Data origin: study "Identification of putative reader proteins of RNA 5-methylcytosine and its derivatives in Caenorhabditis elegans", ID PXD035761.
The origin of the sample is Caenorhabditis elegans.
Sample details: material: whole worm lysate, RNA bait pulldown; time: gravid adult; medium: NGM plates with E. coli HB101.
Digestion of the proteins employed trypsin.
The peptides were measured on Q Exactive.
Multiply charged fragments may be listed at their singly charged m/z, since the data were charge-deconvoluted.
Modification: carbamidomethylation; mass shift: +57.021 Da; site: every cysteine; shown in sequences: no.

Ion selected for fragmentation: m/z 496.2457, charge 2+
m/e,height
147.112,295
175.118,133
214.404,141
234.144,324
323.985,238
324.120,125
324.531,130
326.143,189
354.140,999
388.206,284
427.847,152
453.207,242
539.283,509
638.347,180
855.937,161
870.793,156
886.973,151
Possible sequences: {"TDHVYTQK": 0.98}
PTMs: none; Molecular formula: C43H66N12O15; Bond coverage: 4 of 7; Precursor neutral mass: 990.477 Da; Specificity: one end was not made by the enzyme
Interpreted peaks:
147.112 → y1
326.143 → a3
354.140 → b3
388.206 → y6++
453.207 → b4
539.283 → y4
638.347 → y5